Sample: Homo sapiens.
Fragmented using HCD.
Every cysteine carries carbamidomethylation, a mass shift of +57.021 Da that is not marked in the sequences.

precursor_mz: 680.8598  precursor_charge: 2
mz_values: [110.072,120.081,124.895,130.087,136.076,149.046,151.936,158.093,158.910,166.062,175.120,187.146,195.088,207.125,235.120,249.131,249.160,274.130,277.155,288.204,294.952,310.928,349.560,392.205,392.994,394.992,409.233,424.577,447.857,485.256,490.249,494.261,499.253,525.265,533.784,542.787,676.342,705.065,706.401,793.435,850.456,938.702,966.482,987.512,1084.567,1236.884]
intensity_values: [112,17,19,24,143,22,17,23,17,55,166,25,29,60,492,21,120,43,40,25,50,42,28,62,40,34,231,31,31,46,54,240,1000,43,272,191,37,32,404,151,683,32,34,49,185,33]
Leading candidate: YLPHGSPTVPHR
Assignment confidence: 99%
PTMs: none | Formula: C62H93N19O16 | Intensity explained: 67% | Bond coverage: 7 of 11 | Residues whose order the peaks leave open: Y1-L2, P7-V9, P10-H11
Labelled peaks: 110.072 imm(H), 136.076 imm(Y), 158.093 y(1)-17, 175.120 y(1), 195.088 int(HG), 207.125 int(PH-28), 235.120 int(PH), 249.160 a(2), 277.155 b(2), 392.205 y(3)-17, 409.233 y(3), 485.256 y(9)-18^2, 494.261 y(9)^2, 533.784 y(10)-18^2, 542.787 y(10)^2, 706.401 y(6), 793.435 y(7), 850.456 y(8), 987.512 y(9), 1084.567 y(10)